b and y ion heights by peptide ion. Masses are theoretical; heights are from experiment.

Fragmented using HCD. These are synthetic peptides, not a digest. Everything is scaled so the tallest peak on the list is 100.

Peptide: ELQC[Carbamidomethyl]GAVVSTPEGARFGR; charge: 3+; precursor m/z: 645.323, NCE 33
1176.612 2 (y11), 1077.544 5 (y10), 990.512 2 (y9), 889.464 9 (y8), 846.418 26 (y16^2+)
782.388 100 (y15^2+), 702.373 95 (y14^2+), 673.862 24 (y13^2+), 663.369 5 (y6), 659.282 1 (b6)
638.344 64 (y12^2+), 588.810 78 (y11^2+), 539.275 46 (y10^2+), 495.759 9 (y9^2+), 445.236 16 (y8^2+)
379.209 4 (y3), 371.193 6 (b3), 332.188 6 (y6^2+), 243.134 5 (b2), 232.140 1 (y2)
175.119 3 (y1)

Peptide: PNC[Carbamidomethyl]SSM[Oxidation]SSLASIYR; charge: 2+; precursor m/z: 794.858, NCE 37
1217.583 15 (y11), 1130.551 5 (y10), 1043.519 5 (y9), 896.484 81 (y8), 809.452 45 (y7)
722.420 29 (y6), 609.336 43 (y5), 538.298 36 (y4), 451.266 14 (y3), 372.134 29 (b3)
338.182 35 (y2), 212.103 100 (b2), 175.119 50 (y1)

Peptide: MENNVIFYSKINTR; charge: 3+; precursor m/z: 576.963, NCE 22
1141.636 2 (y9), 1028.552 4 (y8), 881.484 3 (y7), 848.397 1 (b7), 799.420 55 (y13^2+)
734.899 100 (y12^2+), 718.421 4 (y6), 701.329 2 (b6), 677.878 12 (y11^2+), 670.339 1 (b11^2+)
631.389 1 (y5), 620.856 11 (y10^2+), 588.245 8 (b5), 514.780 12 (y8^2+), 503.294 4 (y4)
489.176 3 (b4), 441.246 5 (y7^2+), 390.210 2 (y3), 375.133 3 (b3), 359.714 2 (y6^2+)
316.198 1 (y5^2+), 261.090 31 (b2), 175.119 1 (y1)